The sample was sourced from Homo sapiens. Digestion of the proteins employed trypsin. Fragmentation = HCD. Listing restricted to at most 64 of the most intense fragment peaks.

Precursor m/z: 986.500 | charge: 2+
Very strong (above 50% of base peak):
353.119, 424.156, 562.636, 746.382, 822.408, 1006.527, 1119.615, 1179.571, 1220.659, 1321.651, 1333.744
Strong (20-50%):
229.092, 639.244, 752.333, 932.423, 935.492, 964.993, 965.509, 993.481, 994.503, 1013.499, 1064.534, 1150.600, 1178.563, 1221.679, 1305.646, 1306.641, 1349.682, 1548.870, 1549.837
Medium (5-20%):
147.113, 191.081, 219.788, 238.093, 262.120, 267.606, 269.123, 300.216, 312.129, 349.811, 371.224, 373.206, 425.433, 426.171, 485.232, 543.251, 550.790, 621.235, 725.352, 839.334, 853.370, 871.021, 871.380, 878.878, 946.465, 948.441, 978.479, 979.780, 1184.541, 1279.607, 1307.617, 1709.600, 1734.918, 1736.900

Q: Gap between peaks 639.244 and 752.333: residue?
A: The spacing comes out at 113.089. That corresponds to leucine or isoleucine (L/I), residue mass 113.084.

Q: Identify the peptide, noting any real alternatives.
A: [Carbamyl]-GHDASQITLALGTAASYPR (99%)

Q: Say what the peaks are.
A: 238.09 is b2, 353.12 is b3, 424.16 is b4, 621.24 is b6-H2O, 639.24 is b6, 752.33 is b7, 822.41 is y8, 853.37 is b8, 935.49 is y9, 1006.53 is y10, 1119.62 is y11, 1220.66 is y12, 1333.74 is y13

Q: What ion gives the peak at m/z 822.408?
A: Ion: y8. m/z: 822.408. Corresponds to the last 8 residues (GTAASYPR), charge 1+.

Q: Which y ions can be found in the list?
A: y8, y9, y10, y11, y12 and y13.

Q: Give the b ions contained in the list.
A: b2, b3, b4, b6, b7 and b8.